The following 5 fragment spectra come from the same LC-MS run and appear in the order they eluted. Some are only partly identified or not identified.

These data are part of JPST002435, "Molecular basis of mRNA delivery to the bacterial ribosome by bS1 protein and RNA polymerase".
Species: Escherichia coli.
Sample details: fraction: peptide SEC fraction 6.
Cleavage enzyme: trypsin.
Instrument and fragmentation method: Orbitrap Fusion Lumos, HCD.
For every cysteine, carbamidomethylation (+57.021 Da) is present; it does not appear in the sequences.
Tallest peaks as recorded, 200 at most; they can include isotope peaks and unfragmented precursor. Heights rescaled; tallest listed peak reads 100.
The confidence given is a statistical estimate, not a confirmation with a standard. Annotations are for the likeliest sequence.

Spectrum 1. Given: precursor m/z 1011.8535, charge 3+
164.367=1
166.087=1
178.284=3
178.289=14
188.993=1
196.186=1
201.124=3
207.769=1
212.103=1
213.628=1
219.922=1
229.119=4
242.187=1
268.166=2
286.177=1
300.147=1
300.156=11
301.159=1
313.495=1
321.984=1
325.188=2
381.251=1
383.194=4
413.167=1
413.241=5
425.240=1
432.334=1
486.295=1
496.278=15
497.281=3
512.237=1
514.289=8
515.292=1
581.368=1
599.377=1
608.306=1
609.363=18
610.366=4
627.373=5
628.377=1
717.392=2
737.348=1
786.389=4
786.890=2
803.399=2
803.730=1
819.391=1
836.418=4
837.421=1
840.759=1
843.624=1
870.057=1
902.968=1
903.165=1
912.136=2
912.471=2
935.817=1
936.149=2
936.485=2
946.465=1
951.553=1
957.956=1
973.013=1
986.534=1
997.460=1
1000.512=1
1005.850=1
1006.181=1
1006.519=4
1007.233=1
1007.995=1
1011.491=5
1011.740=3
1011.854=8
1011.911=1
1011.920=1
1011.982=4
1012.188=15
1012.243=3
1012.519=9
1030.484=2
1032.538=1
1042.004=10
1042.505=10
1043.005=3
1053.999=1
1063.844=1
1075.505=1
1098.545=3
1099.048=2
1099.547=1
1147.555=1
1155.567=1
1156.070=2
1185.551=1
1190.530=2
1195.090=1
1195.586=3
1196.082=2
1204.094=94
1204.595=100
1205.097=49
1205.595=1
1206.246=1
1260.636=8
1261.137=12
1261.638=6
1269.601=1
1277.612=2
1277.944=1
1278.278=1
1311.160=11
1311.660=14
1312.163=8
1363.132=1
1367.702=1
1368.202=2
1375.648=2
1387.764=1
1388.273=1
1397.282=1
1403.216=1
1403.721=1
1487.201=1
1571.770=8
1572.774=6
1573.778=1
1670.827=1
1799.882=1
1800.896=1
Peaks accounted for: 717.392 y6 | 946.465 y8 +ND | 1075.505 y9 +E | 1190.530 y10 +D | 1375.648 y12 +GK | 1571.770 y14 +PV | 786.389 y14^2+ | 1670.827 y15 +V | 1799.882 y16 +E | 957.956 y17^2+ +D | 1042.004 y19^2+ +PA | 1098.545 y20^2+ +L | 1155.567 y21^2+ +N | 1204.094 y22^2+ +P | 1260.636 y23^2+ +I | 1311.160 y24^2+ +T | 1367.702 y25^2+ +L | 912.136 y25^3+ | 1403.216 y26^2+ +A | 935.817 y26^3+ | 229.119 b2 +DI | 300.156 b3 +A | 413.241 b4 +L | 514.289 b5 +T | 627.373 b6 +I | 951.553 b9 +PNL | 1195.090 y22-18^2+ | 1195.586 y22-17^2+ | 496.278 b5-18 | 609.363 b6-18 | 201.124 a2 | 486.295 a5 | 599.377 a6 | 1005.850 p-18^3+ | 1011.854 p^3+ | 212.103 internal PN | 268.166 internal ALT-18 | 286.177 internal ALT | 325.188 internal IPN | 413.167 internal PADE | 425.240 internal EVPV | 512.237 internal PADEV | 608.306 internal PNLPAD | 301.159 b3 M+1 | 497.281 b5-18 M+1 | 515.292 b5 M+1 | 610.366 b6-18 M+1 | 628.377 b6 M+1 | 786.890 y14^2+ M+1 | 912.471 y25^3+ M+1 | 936.149 y26^3+ M+1 | 936.485 y26^3+ M+2 | 1006.181 p-18^3+ M+1 | 1042.505 y19^2+ M+1 | 1043.005 y19^2+ M+2 | 1099.048 y20^2+ M+1 | 1099.547 y20^2+ M+2 | 1156.070 y21^2+ M+1 | 1196.082 y22-17^2+ M+1 | 1204.595 y22^2+ M+1 | 1205.097 y22^2+ M+2 | 1205.595 y22^2+ M+3 | 1261.137 y23^2+ M+1 | 1261.638 y23^2+ M+2 | 1311.660 y24^2+ M+1 | 1312.163 y24^2+ M+2 | 1368.202 y25^2+ M+1 | 1403.721 y26^2+ M+1 | 1572.774 y14 M+1 | 1573.778 y14 M+2 | 1800.896 y16 M+1
Interpretation: DIALTIPNLPADEVPVGKDENDNVE(me)VSR
Match probability: 75%
Could also be: none

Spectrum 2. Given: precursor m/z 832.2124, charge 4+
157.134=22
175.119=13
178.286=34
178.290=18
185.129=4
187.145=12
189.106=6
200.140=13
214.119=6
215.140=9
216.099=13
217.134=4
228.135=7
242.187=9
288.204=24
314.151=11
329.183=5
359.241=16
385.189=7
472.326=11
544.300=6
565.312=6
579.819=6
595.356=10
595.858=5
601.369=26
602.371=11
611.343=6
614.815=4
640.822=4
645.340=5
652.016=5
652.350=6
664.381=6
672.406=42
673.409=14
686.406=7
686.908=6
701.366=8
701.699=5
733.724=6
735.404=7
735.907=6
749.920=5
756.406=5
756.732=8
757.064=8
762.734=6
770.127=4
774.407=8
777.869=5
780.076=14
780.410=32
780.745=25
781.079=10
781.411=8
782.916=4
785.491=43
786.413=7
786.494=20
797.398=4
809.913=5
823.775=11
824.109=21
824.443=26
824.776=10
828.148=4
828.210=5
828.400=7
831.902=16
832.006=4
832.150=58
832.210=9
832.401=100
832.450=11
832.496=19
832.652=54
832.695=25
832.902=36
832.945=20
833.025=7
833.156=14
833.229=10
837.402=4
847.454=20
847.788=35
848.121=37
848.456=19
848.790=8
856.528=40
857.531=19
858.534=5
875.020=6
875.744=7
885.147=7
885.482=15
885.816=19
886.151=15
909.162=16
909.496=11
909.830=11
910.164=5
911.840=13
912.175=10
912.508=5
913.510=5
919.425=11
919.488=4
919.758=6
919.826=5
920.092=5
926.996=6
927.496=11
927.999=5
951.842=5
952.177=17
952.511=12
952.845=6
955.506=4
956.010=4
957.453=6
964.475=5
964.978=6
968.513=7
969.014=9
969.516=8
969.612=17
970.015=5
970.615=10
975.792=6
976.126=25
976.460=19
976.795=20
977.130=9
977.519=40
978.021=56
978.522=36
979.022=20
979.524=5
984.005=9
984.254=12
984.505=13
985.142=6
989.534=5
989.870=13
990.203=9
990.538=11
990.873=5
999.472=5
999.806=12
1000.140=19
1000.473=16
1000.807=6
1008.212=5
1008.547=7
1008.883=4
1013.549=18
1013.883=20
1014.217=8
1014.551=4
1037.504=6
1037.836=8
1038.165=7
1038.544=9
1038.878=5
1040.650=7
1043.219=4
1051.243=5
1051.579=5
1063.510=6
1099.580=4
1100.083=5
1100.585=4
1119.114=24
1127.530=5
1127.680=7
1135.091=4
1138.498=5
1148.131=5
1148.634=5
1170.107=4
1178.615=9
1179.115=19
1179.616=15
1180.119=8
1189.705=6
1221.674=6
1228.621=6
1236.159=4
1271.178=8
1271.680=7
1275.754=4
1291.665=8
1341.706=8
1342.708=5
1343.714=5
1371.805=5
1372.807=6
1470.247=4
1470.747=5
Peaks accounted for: 175.119 y1 +R | 288.204 y2 +I | 359.241 y3 +A | 472.326 y4 +L | 601.369 y5 +E | 672.406 y6 +A | 785.491 y7 +L | 856.528 y8 +A | 969.612 y9 +L | 1040.650 y10 +A | 1127.680 y11 +S | 1371.805 y13 +PF | 686.406 y13^2+ | 200.140 b2 +KA | 1228.621 b13 | 614.815 b13^2+ | 1341.706 b14 +L | 735.404 b15^2+ +K | 926.996 b19^2+ | 977.519 b20^2+ +T | 652.016 b20^3+ | 1099.580 b22^2+ +PF | 1178.615 b24^2+ +SA | 823.775 b25^3+ +L | 847.454 b26^3+ +A | 885.147 b27^3+ +L | 951.842 b29^3+ +AE | 989.534 b30^3+ +L | 968.513 b20-18^2+ | 1170.107 b24-17^2+ | 602.371 y5 M+1 | 652.350 b20^3+ M+1 | 673.409 y6 M+1 | 686.908 y13^2+ M+1 | 735.907 b15^2+ M+1 | 786.494 y7 M+1 | 824.109 b25^3+ M+1 | 824.443 b25^3+ M+2 | 824.776 b25^3+ M+3 | 847.788 b26^3+ M+1 | 848.121 b26^3+ M+2 | 848.456 b26^3+ M+3 | 857.531 y8 M+1 | 858.534 y8 M+2 | 885.482 b27^3+ M+1 | 885.816 b27^3+ M+2 | 886.151 b27^3+ M+3 | 927.496 b19^2+ M+1 | 927.999 b19^2+ M+2 | 952.177 b29^3+ M+1 | 952.511 b29^3+ M+2 | 952.845 b29^3+ M+3 | 969.014 b20-18^2+ M+1 | 969.516 b20-18^2+ M+2 | 970.015 b20-18^2+ M+3 | 970.615 y9 M+1 | 978.021 b20^2+ M+1 | 978.522 b20^2+ M+2 | 979.022 b20^2+ M+3 | 989.870 b30^3+ M+1 | 990.203 b30^3+ M+2 | 990.538 b30^3+ M+3 | 1100.083 b22^2+ M+1 | 1100.585 b22^2+ M+2 | 1179.115 b24^2+ M+1 | 1179.616 b24^2+ M+2 | 1180.119 b24^2+ M+3 | 1342.708 b14 M+1 | 1343.714 b14 M+2 | 1372.807 y13 M+1
Interpretation: KAGPALAAGCTMVLKPASQTPFSALALAELAIR picked at isotope +1
Match probability: 98%
Could also be: none

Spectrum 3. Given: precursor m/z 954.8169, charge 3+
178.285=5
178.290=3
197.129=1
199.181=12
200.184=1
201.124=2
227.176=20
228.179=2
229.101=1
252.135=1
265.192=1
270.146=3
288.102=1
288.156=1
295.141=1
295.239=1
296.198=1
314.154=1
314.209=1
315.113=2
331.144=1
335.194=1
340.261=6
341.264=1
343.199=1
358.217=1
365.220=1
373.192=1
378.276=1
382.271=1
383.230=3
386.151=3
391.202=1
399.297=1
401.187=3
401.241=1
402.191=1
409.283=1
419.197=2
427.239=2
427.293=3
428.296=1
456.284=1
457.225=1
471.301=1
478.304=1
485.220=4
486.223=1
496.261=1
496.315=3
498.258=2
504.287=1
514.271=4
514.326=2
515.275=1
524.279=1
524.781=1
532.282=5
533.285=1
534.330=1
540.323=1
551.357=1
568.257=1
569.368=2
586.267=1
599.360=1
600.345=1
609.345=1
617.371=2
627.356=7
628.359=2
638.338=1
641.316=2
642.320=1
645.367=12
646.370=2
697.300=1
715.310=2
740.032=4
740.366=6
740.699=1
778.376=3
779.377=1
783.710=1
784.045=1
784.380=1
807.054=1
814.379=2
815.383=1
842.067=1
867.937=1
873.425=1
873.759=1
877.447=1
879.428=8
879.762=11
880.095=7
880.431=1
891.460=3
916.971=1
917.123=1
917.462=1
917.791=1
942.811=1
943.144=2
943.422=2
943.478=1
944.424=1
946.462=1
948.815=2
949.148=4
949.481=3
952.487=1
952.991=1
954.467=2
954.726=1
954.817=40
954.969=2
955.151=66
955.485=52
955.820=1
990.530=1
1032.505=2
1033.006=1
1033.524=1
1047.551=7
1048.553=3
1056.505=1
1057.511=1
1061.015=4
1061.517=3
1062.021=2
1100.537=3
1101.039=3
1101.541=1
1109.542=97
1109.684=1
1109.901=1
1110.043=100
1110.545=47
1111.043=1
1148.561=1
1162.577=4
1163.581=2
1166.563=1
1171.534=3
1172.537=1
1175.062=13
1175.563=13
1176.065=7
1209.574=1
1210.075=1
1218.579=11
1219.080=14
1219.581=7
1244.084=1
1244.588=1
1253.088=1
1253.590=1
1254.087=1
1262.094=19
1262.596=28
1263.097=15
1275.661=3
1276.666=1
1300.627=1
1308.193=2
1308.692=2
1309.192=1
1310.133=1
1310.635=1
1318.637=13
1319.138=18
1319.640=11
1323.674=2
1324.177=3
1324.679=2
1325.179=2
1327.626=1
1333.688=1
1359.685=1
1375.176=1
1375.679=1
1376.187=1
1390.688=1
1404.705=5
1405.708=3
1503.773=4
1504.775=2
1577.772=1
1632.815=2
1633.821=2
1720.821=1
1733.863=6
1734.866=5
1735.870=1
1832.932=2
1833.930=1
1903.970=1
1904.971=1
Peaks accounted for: 335.194 y3 +STK | 498.258 y4 +Y | 641.316 y5 +E(me) | 778.376 y6 +H | 891.460 y7 +L | 990.530 y8 +V | 1047.551 y9 +G | 524.279 y9^2+ | 1162.577 y10 +D | 1275.661 y11 +I | 638.338 y11^2+ | 1404.705 y12 +E | 1503.773 y13 +V | 1632.815 y14 +E | 1733.863 y15 +T | 1832.932 y16 +V | 916.971 y16^2+ | 1903.970 y17 +A | 952.487 y17^2+ | 1032.505 y18^2+ +C | 1061.015 y19^2+ +G | 1109.542 y20^2+ +P | 1175.062 y21^2+ +M | 1218.579 y22^2+ +S | 1262.094 y23^2+ +S | 1318.637 y24^2+ +L | 879.428 y24^3+ | 1375.176 y25^2+ +L | 917.123 y25^3+ | 227.176 b2 +IL | 340.261 b3 +L | 427.293 b4 +S | 514.326 b5 +S | 645.367 b6 +M | 1100.537 y20-18^2+ | 1209.574 y22-18^2+ | 1253.088 y23-18^2+ | 1310.133 y24-17^2+ | 409.283 b4-18 | 496.315 b5-18 | 627.356 b6-18 | 199.181 a2 | 399.297 a4 | 617.371 a6 | 948.815 p-18^3+ | 949.148 p-17^3+ | 954.817 p^3+ | 201.124 internal LS | 229.101 internal MP | 270.146 internal LSS-18 | 288.156 internal LSS | 296.198 internal LLS-18 | 314.209 internal LLS | 315.113 internal PGC | 331.144 internal CAV | 386.151 internal PGCA | 401.241 internal LLSS | 419.197 internal LSSM | 485.220 internal PGCAV | 586.267 internal PGCAVT | 200.184 a2 M+1 | 228.179 b2 M+1 | 341.264 b3 M+1 | 428.296 b4 M+1 | 486.223 internal PGCAV M+1 | 524.781 y9^2+ M+1 | 628.359 b6-18 M+1 | 642.320 y5 M+1 | 646.370 b6 M+1 | 779.377 y6 M+1 | 879.762 y24^3+ M+1 | 880.095 y24^3+ M+2 | 880.431 y24^3+ M+3 | 917.462 y25^3+ M+1 | 917.791 y25^3+ M+2 | 949.481 p-17^3+ M+1 | 952.991 y17^2+ M+1 | 955.151 p^3+ M+1 | 955.485 p^3+ M+2 | 955.820 p^3+ M+3 | 1033.006 y18^2+ M+1 | 1048.553 y9 M+1 | 1061.517 y19^2+ M+1 | 1062.021 y19^2+ M+2 | 1101.039 y20-18^2+ M+1 | 1101.541 y20-18^2+ M+2 | 1110.043 y20^2+ M+1 | 1110.545 y20^2+ M+2 | 1111.043 y20^2+ M+3 | 1163.581 y10 M+1 | 1175.563 y21^2+ M+1 | 1176.065 y21^2+ M+2 | 1210.075 y22-18^2+ M+1 | 1219.080 y22^2+ M+1 | 1219.581 y22^2+ M+2 | 1253.590 y23-18^2+ M+1 | 1254.087 y23-18^2+ M+2 | 1262.596 y23^2+ M+1 | 1263.097 y23^2+ M+2 | 1276.666 y11 M+1 | 1310.635 y24-17^2+ M+1 | 1319.138 y24^2+ M+1 | 1319.640 y24^2+ M+2 | 1375.679 y25^2+ M+1 | 1376.187 y25^2+ M+2 | 1405.708 y12 M+1 | 1504.775 y13 M+1 | 1633.821 y14 M+1 | 1734.866 y15 M+1 | 1735.870 y15 M+2 | 1833.930 y16 M+1 | 1904.971 y17 M+1
Interpretation: ILLSSMPGCAVTEVEIDGVLHE(me)YSTK
Match probability: 90%
Could also be: none

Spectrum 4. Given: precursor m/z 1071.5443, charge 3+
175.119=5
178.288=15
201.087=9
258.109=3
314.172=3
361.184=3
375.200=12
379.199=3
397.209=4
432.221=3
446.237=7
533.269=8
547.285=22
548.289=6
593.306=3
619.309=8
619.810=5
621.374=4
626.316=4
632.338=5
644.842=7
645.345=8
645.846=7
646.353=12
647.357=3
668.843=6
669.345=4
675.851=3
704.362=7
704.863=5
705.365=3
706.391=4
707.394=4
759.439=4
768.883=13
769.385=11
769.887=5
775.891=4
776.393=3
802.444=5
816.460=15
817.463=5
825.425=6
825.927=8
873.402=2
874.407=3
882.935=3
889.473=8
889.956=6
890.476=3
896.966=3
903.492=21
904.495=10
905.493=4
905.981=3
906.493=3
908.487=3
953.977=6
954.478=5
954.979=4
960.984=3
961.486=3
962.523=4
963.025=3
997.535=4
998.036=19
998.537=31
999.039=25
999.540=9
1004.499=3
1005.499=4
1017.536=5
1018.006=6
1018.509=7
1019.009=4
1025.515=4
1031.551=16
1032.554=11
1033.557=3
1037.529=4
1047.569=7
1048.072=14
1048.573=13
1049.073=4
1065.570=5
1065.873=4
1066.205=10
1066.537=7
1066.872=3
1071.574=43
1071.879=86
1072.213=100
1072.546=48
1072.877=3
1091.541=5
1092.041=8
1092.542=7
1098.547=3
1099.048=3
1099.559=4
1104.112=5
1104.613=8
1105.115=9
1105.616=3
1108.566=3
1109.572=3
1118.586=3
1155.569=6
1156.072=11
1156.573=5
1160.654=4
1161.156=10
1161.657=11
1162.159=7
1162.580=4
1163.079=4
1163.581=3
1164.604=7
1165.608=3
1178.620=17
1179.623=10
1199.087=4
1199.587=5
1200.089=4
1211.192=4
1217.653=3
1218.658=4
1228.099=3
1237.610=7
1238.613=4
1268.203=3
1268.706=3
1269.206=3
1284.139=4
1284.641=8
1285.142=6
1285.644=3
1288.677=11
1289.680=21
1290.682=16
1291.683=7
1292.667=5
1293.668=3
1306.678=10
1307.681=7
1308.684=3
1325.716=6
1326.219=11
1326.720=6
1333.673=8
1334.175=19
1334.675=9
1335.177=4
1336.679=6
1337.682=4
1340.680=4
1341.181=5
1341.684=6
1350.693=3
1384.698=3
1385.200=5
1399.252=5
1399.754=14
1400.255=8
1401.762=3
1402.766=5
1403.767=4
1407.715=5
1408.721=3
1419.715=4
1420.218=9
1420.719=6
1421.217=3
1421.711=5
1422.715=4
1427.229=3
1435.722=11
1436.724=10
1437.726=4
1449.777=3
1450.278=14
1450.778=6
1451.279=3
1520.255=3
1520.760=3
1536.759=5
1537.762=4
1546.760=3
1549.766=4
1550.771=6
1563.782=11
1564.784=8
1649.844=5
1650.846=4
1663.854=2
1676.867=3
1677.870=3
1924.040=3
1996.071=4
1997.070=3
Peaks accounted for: 175.119 y1 +R | 375.200 y3 +GE(me) | 446.237 y4 +A | 547.285 y5 +T | 646.353 y6 +V | 759.439 y7 +L | 816.460 y8 +G | 903.492 y9 +S | 1031.551 y10 +Q | 1178.620 y11 +F | 1306.678 y12 +Q | 1435.722 y13 +E | 1563.782 y14 +Q | 1676.867 y15 +I | 621.374 b5 | 908.487 b8 +SEA | 1037.529 b9 +E | 1108.566 b10 +A | 1237.610 b11 +E | 619.309 b11^2+ | 1336.679 b12 +V | 668.843 b12^2+ | 1407.715 b13 +A | 704.362 b13^2+ | 1536.759 b14 +E | 768.883 b14^2+ | 1649.844 b15 +I | 825.425 b15^2+ | 953.977 b17^2+ +QE | 1018.006 b18^2+ +Q | 1091.541 b19^2+ +F | 1155.569 b20^2+ +Q | 1199.087 b21^2+ +S | 1284.139 b23^2+ +GL | 1333.673 b24^2+ +V | 1419.715 b26^2+ +TA | 1288.677 y12-18 | 644.842 y12-18^2+ | 1546.760 y14-17 | 1308.684 a12 | 1065.873 p-17^3+ | 201.087 internal EA | 258.109 internal QE | 314.172 internal AEI | 548.289 y5 M+1 | 619.810 b11^2+ M+1 | 645.345 y12-18^2+ M+1 | 645.846 y12-18^2+ M+2 | 647.357 y6 M+1 | 669.345 b12^2+ M+1 | 704.863 b13^2+ M+1 | 705.365 b13^2+ M+2 | 769.385 b14^2+ M+1 | 769.887 b14^2+ M+2 | 817.463 y8 M+1 | 825.927 b15^2+ M+1 | 904.495 y9 M+1 | 905.493 y9 M+2 | 906.493 y9 M+3 | 954.478 b17^2+ M+1 | 954.979 b17^2+ M+2 | 1018.509 b18^2+ M+1 | 1019.009 b18^2+ M+2 | 1032.554 y10 M+1 | 1033.557 y10 M+2 | 1066.205 p-17^3+ M+1 | 1066.537 p-17^3+ M+2 | 1066.872 p-17^3+ M+3 | 1092.041 b19^2+ M+1 | 1092.542 b19^2+ M+2 | 1109.572 b10 M+1 | 1156.072 b20^2+ M+1 | 1156.573 b20^2+ M+2 | 1179.623 y11 M+1 | 1199.587 b21^2+ M+1 | 1200.089 b21^2+ M+2 | 1238.613 b11 M+1 | 1284.641 b23^2+ M+1 | 1285.142 b23^2+ M+2 | 1285.644 b23^2+ M+3 | 1307.681 y12 M+1 | 1334.175 b24^2+ M+1 | 1334.675 b24^2+ M+2 | 1335.177 b24^2+ M+3 | 1337.682 b12 M+1 | 1408.721 b13 M+1 | 1420.218 b26^2+ M+1 | 1420.719 b26^2+ M+2 | 1421.217 b26^2+ M+3 | 1436.724 y13 M+1 | 1437.726 y13 M+2 | 1537.762 b14 M+1 | 1564.784 y14 M+1 | 1650.846 b15 M+1 | 1677.870 y15 M+1
Interpretation: KHEIISEAEAEVAEIQEQFQSGLVTAGE(me)R
Match probability: 85%
Could also be: none

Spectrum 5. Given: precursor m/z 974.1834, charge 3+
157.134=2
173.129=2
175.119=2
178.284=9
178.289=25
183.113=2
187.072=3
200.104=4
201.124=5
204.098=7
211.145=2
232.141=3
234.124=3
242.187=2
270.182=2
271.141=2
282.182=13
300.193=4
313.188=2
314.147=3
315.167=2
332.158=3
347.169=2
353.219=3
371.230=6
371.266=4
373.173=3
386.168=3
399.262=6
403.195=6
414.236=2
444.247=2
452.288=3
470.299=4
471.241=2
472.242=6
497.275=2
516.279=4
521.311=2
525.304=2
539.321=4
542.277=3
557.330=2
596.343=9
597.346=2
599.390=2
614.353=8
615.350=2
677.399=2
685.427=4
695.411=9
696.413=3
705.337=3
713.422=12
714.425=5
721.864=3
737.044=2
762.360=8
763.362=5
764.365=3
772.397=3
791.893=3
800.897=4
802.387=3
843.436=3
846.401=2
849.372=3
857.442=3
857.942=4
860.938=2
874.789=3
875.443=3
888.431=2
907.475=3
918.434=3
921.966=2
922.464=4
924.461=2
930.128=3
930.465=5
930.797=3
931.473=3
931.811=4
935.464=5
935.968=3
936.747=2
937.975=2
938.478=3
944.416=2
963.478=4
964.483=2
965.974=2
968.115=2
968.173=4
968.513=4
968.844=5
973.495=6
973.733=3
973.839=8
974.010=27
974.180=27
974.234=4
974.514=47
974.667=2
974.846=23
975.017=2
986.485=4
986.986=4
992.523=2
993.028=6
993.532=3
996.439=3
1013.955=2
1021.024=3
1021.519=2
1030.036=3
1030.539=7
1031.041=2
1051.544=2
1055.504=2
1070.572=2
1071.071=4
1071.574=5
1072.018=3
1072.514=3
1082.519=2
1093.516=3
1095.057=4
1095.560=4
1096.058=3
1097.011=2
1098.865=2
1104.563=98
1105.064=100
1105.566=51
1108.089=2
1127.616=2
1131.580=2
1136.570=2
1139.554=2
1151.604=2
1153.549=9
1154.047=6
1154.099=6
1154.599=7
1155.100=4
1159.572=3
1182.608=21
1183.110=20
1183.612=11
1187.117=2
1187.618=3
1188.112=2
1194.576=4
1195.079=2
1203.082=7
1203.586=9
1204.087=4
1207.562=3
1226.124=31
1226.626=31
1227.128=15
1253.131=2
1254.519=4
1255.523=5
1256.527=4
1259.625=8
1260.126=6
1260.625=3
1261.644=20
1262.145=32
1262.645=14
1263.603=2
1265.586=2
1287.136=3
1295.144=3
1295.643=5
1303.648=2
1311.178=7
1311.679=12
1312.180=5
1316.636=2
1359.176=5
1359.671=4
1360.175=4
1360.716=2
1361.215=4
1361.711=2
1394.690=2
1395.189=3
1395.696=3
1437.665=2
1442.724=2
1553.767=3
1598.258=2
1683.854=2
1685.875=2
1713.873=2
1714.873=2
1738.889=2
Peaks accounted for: 471.241 y4 | 542.277 y5 +A | 1683.854 y15 | 935.464 y17^2+ +GE | 1104.563 y21^2+ | 1154.099 y22^2+ +V | 1182.608 y23^2+ +G | 1226.124 y24^2+ +S | 1261.644 y25^2+ +A | 1311.178 y26^2+ +V | 1360.716 y27^2+ +V | 907.475 y27^3+ | 201.124 b2 +VT | 300.193 b3 +V | 399.262 b4 +V | 470.299 b5 +A | 557.330 b6 +S | 614.353 b7 +G | 713.422 b8 +V | 1253.131 y25-17^2+ | 183.113 b2-18 | 282.182 b3-18 | 452.288 b5-18 | 539.321 b6-18 | 596.343 b7-18 | 695.411 b8-18 | 173.129 a2 | 371.266 a4 | 685.427 a8 | 968.173 p-18^3+ | 974.180 p^3+ | 187.072 internal GE | 270.182 internal VVA | 315.167 internal VASG | 371.230 internal TVVA | 597.346 b7-18 M+1 | 615.350 b7 M+1 | 696.413 b8-18 M+1 | 714.425 b8 M+1 | 935.968 y17^2+ M+1 | 968.513 p-18^3+ M+1 | 968.844 p-18^3+ M+2 | 974.514 p^3+ M+1 | 974.846 p^3+ M+2 | 1105.064 y21^2+ M+1 | 1105.566 y21^2+ M+2 | 1154.599 y22^2+ M+1 | 1155.100 y22^2+ M+2 | 1183.110 y23^2+ M+1 | 1183.612 y23^2+ M+2 | 1226.626 y24^2+ M+1 | 1227.128 y24^2+ M+2 | 1262.145 y25^2+ M+1 | 1262.645 y25^2+ M+2 | 1311.679 y26^2+ M+1 | 1312.180 y26^2+ M+2 | 1361.215 y27^2+ M+1 | 1361.711 y27^2+ M+2
Interpretation: VTVVASGVPAGLGEPVFDRLDADIAHALM
Match probability: 90%
Could also be: none